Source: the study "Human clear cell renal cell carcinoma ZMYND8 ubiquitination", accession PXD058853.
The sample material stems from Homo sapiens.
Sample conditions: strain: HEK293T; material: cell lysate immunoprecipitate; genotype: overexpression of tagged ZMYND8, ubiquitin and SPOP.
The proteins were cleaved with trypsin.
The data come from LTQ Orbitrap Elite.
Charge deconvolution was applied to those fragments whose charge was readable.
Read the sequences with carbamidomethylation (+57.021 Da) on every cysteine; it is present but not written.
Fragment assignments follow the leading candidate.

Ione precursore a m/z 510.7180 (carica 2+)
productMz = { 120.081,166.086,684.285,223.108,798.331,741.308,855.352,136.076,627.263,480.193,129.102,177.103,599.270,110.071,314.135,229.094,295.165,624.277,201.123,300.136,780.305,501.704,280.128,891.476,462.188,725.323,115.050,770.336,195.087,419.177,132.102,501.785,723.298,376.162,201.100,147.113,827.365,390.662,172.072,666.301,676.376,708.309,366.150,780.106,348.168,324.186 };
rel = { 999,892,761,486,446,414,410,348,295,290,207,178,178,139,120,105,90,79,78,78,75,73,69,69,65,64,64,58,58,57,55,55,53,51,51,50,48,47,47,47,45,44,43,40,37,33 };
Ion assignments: imm. H at 110.071, internal GG at 115.050, imm. F at 120.081, y1 at 166.086, internal GGG at 172.072, b2 at 195.087, y2 at 223.108, internal GGGG at 229.094, y3 at 280.128, b8^2 at 314.135, b5 at 366.150, b11-H2O^2 at 390.662, b12-H2O^2 at 419.177, b7-H2O at 462.188, b7 at 480.193, parent-H2O^2 at 501.704, a8 at 599.270, b8 at 627.263, b9 at 684.285, b10-H2O at 723.298, b10 at 741.308, a11 at 770.336, b11-H2O at 780.305, b11 at 798.331, b12 at 855.352
Putative IDs:
#1 HGGGGGGFGGGGF (very high)
Chemical formula: C44H57N15O14 | Calculated monoisotopic mass: 1019.4209 Da | Precursor mass error: +0.5 ppm | Share of listed intensity explained: 78% | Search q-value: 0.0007 | Species: Homo sapiens | Observed mass: 1019.421 Da | Order not shown by the fragments: H1-G2